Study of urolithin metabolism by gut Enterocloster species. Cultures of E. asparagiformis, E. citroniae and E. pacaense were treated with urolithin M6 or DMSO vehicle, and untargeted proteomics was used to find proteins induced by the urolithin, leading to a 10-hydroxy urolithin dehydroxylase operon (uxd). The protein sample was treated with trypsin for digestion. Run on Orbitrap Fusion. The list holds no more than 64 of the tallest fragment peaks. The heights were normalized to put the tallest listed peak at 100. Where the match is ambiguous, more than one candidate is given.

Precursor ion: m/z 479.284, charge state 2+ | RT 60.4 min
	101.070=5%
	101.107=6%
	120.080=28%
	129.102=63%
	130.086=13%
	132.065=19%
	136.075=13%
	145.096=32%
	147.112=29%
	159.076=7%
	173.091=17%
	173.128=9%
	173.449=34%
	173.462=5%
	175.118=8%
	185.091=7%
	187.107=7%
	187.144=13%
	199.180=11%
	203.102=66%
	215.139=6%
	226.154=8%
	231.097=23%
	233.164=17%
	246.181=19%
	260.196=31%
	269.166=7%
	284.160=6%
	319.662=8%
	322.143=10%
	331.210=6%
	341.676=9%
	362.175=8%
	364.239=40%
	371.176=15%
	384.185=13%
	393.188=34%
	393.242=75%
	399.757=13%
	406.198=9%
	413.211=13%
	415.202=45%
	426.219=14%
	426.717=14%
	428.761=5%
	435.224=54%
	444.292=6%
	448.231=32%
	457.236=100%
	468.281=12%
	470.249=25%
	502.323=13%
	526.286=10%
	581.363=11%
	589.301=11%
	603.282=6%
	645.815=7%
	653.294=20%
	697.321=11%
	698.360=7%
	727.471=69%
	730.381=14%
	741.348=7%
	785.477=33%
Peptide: TAPK(+58.01)LELK
Probability correct: 0.60
Could also be: anything else (confidence 0.40)
Neutral mass: 956.553 Da
Ion assignments: 393.24 = y6++, 129.10 = y1-H2O, 785.48 = y6, 145.10 = a2, 260.20 = y2, 147.11 = y1, 173.09 = b2, 130.09 = y1-NH3, 502.32 = y4, 101.11 = imm(K), 428.76 = y7++